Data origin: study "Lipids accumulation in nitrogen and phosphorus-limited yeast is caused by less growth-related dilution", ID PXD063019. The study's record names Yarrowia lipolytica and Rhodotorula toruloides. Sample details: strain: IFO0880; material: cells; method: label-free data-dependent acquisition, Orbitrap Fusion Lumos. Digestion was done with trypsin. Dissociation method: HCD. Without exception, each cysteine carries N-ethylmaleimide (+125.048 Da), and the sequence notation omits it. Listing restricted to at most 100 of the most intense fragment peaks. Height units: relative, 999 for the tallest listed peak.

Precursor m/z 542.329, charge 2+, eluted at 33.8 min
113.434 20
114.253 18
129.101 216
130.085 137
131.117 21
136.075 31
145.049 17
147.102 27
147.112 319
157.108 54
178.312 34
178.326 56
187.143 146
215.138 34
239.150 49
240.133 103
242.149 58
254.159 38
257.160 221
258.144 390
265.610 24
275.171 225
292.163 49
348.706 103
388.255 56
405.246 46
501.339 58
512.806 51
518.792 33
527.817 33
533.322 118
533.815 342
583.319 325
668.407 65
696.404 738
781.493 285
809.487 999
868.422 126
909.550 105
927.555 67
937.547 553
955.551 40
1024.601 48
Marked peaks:
  147.112 y1
  275.171 y2
  388.255 y3
  501.339 y4
  927.555 y8
  254.159 b2
  583.319 b5
  292.163 b5 2+
  696.404 b6
  348.706 b6 2+
  809.487 b7
  405.246 b7 2+
  937.547 b8
  129.101 y1-H2O
  130.085 y1-NH3
  257.160 y2-H2O
  258.144 y2-NH3
  668.407 a6
  781.493 a7
  909.550 a8
  533.322 prec-H2O 2+
  533.815 prec-NH3 2+
  242.149 IQ internal
Top candidate: RPTVELIQK
Est. probability: 99%
PTMs: none
Elemental formula: C48H86N14O14
Calculated mass: 1082.6448 Da
Explained intensity: 85%
Neutral mass: 1082.643 Da